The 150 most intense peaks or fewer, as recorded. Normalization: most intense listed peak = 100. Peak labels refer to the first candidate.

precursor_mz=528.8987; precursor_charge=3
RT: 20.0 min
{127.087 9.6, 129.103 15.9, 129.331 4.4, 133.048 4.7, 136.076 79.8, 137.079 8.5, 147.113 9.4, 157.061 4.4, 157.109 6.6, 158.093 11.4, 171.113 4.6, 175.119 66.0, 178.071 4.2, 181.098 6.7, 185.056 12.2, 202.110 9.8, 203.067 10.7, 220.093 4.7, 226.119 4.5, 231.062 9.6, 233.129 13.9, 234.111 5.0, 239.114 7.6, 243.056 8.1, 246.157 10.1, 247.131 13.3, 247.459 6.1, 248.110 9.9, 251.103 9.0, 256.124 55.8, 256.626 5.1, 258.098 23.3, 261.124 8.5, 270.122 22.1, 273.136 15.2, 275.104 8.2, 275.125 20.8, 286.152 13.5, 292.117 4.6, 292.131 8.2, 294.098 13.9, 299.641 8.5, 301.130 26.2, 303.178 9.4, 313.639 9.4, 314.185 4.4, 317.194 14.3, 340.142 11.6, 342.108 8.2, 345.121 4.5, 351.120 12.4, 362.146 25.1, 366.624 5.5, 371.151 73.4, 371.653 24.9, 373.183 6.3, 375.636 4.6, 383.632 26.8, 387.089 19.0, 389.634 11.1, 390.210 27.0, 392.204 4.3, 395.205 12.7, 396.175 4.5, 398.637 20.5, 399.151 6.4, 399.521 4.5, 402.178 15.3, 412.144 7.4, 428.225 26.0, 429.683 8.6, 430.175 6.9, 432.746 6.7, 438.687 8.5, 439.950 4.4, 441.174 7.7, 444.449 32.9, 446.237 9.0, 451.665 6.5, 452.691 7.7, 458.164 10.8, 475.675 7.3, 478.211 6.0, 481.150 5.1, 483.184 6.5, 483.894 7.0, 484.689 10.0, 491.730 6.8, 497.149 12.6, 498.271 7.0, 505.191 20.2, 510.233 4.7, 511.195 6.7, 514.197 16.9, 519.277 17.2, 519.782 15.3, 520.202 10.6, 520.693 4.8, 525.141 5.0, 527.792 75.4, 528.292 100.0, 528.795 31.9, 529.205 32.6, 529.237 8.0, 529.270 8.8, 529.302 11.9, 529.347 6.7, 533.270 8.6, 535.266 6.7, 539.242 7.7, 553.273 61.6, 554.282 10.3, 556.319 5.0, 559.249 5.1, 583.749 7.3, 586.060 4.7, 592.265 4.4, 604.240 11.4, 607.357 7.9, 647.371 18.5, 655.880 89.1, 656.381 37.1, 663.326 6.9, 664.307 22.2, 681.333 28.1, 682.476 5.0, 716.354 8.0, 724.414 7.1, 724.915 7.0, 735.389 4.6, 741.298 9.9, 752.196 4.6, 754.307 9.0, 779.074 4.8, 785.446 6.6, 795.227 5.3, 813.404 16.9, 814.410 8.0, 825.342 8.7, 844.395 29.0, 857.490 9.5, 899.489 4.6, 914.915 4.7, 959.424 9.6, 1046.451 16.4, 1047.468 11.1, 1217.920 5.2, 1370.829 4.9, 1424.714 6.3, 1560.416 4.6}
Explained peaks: {"175.119": "y1 +R", "303.178": "y2 +Q", "390.210": "y3 +S", "553.273": "y4 +Y", "681.333": "y5 +Q", "844.395": "y6 +Y", "959.424": "y7 +D", "1046.451": "y8 +S", "592.265": "y9²⁺ +H", "301.130": "b2 +HY", "402.178": "b3 +T", "539.242": "b4 +H", "270.122": "b4²⁺", "313.639": "b5²⁺ +S", "741.298": "b6 +D", "371.151": "b6²⁺", "157.109": "y1-H2O", "158.093": "y1-NH3", "286.152": "y2-NH3", "373.183": "y3-NH3", "535.266": "y4-H2O", "663.326": "y5-H2O", "664.307": "y5-NH3", "583.749": "y9-NH3²⁺", "362.146": "b6-H2O²⁺", "273.136": "a2", "441.174": "int THSD", "136.076": "immonium Y", "137.079": "immonium Y 13C", "371.653": "b6²⁺ 13C", "554.282": "y4 13C"}
First choice: HYTHSDYQYSQR
Certainty: confident
Modifications: none
Intensity explained: 32%
Cleavages seen: 10 of 11
Taxon: Homo sapiens
Observed mass: 1583.674 Da

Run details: Sample origin: Homo sapiens. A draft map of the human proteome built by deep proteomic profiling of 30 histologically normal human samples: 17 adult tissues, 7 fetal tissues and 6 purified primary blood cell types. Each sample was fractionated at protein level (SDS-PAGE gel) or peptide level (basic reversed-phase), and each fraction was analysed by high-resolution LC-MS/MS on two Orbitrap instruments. Experimental condition: clinical group: histologically normal; time: adult; material: heart; extract: basic reversed-phase peptide fractionation; method: basic reversed-phase fractionation, LTQ Orbitrap Elite; fraction: 08. Ion dissociation was performed by HCD.